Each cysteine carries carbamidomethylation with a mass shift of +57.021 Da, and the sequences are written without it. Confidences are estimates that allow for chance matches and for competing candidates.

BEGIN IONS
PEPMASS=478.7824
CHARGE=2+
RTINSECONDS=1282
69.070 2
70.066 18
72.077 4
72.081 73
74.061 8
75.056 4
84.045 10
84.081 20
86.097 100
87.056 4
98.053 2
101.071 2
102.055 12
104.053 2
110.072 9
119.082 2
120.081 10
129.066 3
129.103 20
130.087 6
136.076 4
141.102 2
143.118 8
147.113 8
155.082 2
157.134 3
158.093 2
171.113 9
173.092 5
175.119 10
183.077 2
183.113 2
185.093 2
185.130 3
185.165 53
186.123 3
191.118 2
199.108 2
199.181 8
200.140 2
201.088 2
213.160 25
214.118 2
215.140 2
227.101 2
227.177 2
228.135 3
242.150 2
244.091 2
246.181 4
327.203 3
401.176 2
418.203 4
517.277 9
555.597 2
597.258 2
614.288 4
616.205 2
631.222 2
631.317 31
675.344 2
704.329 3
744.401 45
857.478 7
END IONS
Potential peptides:
#1 VLLNVNER	99%
PTMs: none | Error: +5.4 ppm | Share of listed intensity explained: 68% | From protein: Alanine--tRNA ligase (alaS, B0MDQ1) | Residues: 539-546 | Protein's organism: Anaerostipes caccae | Stretches of unproven order: N6-E7
Peak labels: immonium V = 72.08, immonium E-H2O = 84.05, immonium L/I = 86.10, immonium N = 87.06, immonium E = 102.06, y1-NH3 = 158.09, y1 = 175.12, a2 = 185.17, int(NV-CO) = 186.12, int(LL-CO) = 199.18, int(LN-CO) = 200.14, b2 = 213.16, int(NV) = 214.12, int(LL) = 227.18, int(LN) = 228.14, int(LNV) = 327.20, y3-NH3 = 401.18, y3 = 418.20, y4 = 517.28, y5-NH3 = 614.29, y5 = 631.32, y6 = 744.40, y7 = 857.48

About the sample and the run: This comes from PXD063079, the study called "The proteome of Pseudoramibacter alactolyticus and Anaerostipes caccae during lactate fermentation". The study covers Anaerostipes caccae and Pseudoramibacter alactolyticus. Mid-exponential cell pellets lysed by bead beating in deoxycholate/B-PER, TCA precipitation, reduction/alkylation, trypsin digestion, C18 tip cleanup; label-free nanoLC-MS/MS on Q Exactive, C18, positive mode, Top10 DDA. Experimental condition: material: cells; time: mid-exponential phase. Proteolytic enzyme: trypsin. Acquisition details: instrument Q Exactive, fragmentation HCD.